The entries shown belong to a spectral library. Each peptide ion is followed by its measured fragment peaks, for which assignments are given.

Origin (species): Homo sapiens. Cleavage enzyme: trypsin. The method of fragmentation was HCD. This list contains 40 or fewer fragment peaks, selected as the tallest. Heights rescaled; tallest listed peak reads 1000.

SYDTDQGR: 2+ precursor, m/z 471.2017
m/z 104.450, Int. 35
m/z 110.072, Int. 78
m/z 112.624, Int. 39
m/z 129.103, Int. 52
m/z 136.076, Int. 223 [imm(Y)]
m/z 140.221, Int. 48
m/z 140.940, Int. 50
m/z 141.025, Int. 39
m/z 171.295, Int. 42
m/z 173.457, Int. 95
m/z 178.054, Int. 172
m/z 178.087, Int. 79
m/z 223.108, Int. 1000 [a2]
m/z 250.830, Int. 58
m/z 251.102, Int. 63 [b2]
m/z 343.173, Int. 57 [y3-NH3]
m/z 352.770, Int. 62
m/z 360.199, Int. 333 [y3]
m/z 475.229, Int. 91 [y4]
m/z 576.276, Int. 323 [y5]
m/z 606.059, Int. 70
m/z 635.400, Int. 58
m/z 673.294, Int. 95 [y6-H2O]
m/z 674.278, Int. 76 [y6-NH3]
m/z 691.303, Int. 817 [y6]
How sure: near certain

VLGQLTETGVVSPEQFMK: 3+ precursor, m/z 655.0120
m/z 120.081, Int. 355 [imm(F)]
m/z 129.103, Int. 255 [y1-H2O]
m/z 136.076, Int. 118
m/z 147.113, Int. 167 [y1]
m/z 160.043, Int. 132
m/z 163.112, Int. 252
m/z 173.129, Int. 189
m/z 176.020, Int. 131
m/z 178.054, Int. 392
m/z 185.165, Int. 330 [a2]
m/z 186.088, Int. 121 [internal GQ]
m/z 187.108, Int. 102 [internal VS]
m/z 201.124, Int. 122
m/z 210.026, Int. 496
m/z 213.160, Int. 189 [b2]
m/z 227.103, Int. 98 [internal PE]
m/z 251.122, Int. 257 [internal FM-CO]
m/z 260.041, Int. 143
m/z 263.140, Int. 1000
m/z 279.117, Int. 270 [internal FM]
m/z 299.173, Int. 136 [internal LGQ]
m/z 327.174, Int. 94
m/z 343.129, Int. 145
m/z 355.160, Int. 225 [internal PEQ]
m/z 359.173, Int. 112
m/z 360.156, Int. 103
m/z 377.182, Int. 180
m/z 390.192, Int. 352 [y6²⁺]
m/z 393.161, Int. 191
m/z 425.227, Int. 143 [y3]
m/z 433.709, Int. 88 [y7²⁺]
m/z 502.239, Int. 148
m/z 536.256, Int. 89 [y4-NH3]
m/z 553.280, Int. 171 [y4]
m/z 682.327, Int. 128 [y5]
m/z 779.379, Int. 722 [y6]
m/z 866.410, Int. 747 [y7]
m/z 881.472, Int. 166 [b9-H2O]
m/z 899.488, Int. 193 [b9]
m/z 965.482, Int. 360 [y8]
How sure: near certain